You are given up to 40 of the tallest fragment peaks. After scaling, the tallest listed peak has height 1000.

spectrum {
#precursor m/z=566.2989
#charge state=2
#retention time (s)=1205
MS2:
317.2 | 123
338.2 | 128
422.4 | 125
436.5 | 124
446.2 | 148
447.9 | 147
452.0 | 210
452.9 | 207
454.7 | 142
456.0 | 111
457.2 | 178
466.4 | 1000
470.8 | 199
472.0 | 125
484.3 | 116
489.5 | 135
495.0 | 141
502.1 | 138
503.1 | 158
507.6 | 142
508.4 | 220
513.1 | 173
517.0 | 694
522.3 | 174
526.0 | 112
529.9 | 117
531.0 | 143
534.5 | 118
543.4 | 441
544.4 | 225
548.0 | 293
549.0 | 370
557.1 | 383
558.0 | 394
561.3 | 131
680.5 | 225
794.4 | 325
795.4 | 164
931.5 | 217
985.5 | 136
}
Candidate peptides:
* VTHNHPEGLK (confidence 0.99)
Modifications: none
Elemental formula: C49H78N16O15
Error: -0.0 ppm
Explained intensity: 46%
Cleavages seen: 8 of 9
Observed mass: 1130.583 Da
Residues the ladder does not order: G8-L9
Peak assignments: y3 at 317.2, y4 at 446.2, y5 at 543.4, y6 at 680.5, y7 at 794.4, y8 at 931.5, y8++ at 466.4, y9++ at 517.0, b3 at 338.2, b9 at 985.5, a5 at 561.3, precursor-H2O++ at 557.1, y7 isotope at 795.4

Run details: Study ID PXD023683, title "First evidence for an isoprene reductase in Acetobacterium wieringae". Recorded for this sample: organism: enrichment culture (Acetobacterium wieringae and Comamonas sp.); material: cells; medium: H2/bicarbonate minimal medium; treatment: no isoprene; time: 10 days. Protease: trypsin. Mass spectrometer: Orbitrap Fusion Lumos. Fragmentation method: HCD. The fragment scans are low resolution (about ±0.5 m/z).